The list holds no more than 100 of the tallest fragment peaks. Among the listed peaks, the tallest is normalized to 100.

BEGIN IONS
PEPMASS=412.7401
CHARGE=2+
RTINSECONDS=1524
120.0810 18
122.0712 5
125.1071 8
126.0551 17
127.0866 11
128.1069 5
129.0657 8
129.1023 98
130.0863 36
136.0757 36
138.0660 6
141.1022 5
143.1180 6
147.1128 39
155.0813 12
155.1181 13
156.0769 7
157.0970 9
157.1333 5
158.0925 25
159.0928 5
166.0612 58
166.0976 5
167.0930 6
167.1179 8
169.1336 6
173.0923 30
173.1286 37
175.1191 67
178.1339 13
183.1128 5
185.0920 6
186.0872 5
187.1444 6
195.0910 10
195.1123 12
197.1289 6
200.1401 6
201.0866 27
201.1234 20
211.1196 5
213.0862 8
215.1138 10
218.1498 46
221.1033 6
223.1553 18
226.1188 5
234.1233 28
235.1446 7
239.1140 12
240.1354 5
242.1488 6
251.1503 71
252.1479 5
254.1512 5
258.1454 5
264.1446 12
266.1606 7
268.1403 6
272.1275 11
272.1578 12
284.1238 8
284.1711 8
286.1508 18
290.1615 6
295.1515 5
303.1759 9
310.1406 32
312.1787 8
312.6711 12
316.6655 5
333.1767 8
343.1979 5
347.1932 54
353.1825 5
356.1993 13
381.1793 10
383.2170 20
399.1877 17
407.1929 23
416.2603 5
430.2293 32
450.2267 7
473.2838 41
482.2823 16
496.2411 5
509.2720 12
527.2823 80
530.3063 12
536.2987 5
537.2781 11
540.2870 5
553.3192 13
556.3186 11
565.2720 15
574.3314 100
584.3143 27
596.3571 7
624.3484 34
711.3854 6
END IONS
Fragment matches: 175.1191: y1, 303.1759: y3, 416.2603: y4, 473.2838: y5, 574.3314: y6, 711.3854: y7, 356.1993: y7(2+), 251.1503: b2, 158.0925: y1-17, 215.1138: y2-17, 286.1508: y3-17, 556.3186: y6-18, 347.1932: y7-18(2+), 223.1553: a2, 242.1488: internal GLA, 343.1979: internal TGLA
Ranking:
- IHTGLAGR: secure
Precursor error: -1.0 ppm
Cleavages seen: 6 of 7
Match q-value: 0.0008
Precursor neutral mass: 823.466 Da
Residues the ladder does not order: A6-G7

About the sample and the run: The sample comes from Treponema denticola ATCC 35405. Recorded for this sample: strain: ATCC 35405. Digestion protease: trypsin. Analysis was carried out on Q Exactive.